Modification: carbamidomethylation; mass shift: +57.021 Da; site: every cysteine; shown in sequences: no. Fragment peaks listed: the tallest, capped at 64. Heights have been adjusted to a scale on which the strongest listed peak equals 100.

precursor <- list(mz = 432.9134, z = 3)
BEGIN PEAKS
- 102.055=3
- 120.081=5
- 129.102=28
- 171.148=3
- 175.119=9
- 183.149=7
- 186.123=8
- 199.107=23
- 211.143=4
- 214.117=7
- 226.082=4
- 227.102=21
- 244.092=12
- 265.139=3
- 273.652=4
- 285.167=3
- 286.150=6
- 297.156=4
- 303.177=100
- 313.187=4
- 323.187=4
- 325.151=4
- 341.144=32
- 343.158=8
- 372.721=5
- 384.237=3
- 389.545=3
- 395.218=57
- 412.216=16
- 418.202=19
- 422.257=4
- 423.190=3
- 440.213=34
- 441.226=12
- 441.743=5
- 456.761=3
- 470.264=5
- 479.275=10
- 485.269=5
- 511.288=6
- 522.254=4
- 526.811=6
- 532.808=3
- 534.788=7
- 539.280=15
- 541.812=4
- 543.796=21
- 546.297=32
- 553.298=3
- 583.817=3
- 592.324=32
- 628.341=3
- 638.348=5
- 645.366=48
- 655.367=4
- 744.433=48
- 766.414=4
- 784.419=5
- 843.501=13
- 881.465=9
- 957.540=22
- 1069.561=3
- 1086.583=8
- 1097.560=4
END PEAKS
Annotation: 102.055 [E immonium]; 175.119 [y1]; 183.149 [a2]; 186.123 [NV-CO internal]; 199.107 [PE-CO internal]; 211.143 [b2]; 214.117 [NV internal]; 226.082 [EN-H2O internal]; 227.102 [PE internal]; 244.092 [EN internal]; 265.139 [y4-NH3(2+)]; 273.652 [y4(2+)]; 285.167 [y2-H2O]; 286.150 [y2-NH3]; 303.177 [y2]; 313.187 [NVV internal]; 323.187 [y5(2+)]; 325.151 [ENV-H2O internal]; 341.144 [PEN internal]; 343.158 [ENV internal]; 372.721 [y6(2+)]; 395.218 [y10(3+)]; 418.202 [y3]; 422.257 [y7(2+)]; 440.213 [PENV internal]; 479.275 [y8(2+)]; 534.788 [y9-H2O(2+)]; 539.280 [PENVV internal]; 543.796 [y9(2+)]; 546.297 [y4]; 553.298 [b5]; 592.324 [y10(2+)]; 628.341 [y5-NH3]; 638.348 [PENVVV internal]; 645.366 [y5]; 744.433 [y6]; 843.501 [y7]; 957.540 [y8]; 1069.561 [y9-NH3]; 1086.583 [y9]
Potential peptides: {"LPENVVVKDQR": "very strong"}
Modified residues: none
Elemental formula: C56H97N17O18
Precursor error: -1.1 ppm
Matched intensity: 82%
Bond coverage: 10 of 10
Termini: one end was not made by the enzyme

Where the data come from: The peptides come from proteins digested with trypsin. Spectra from Orbitrap Exploris 480.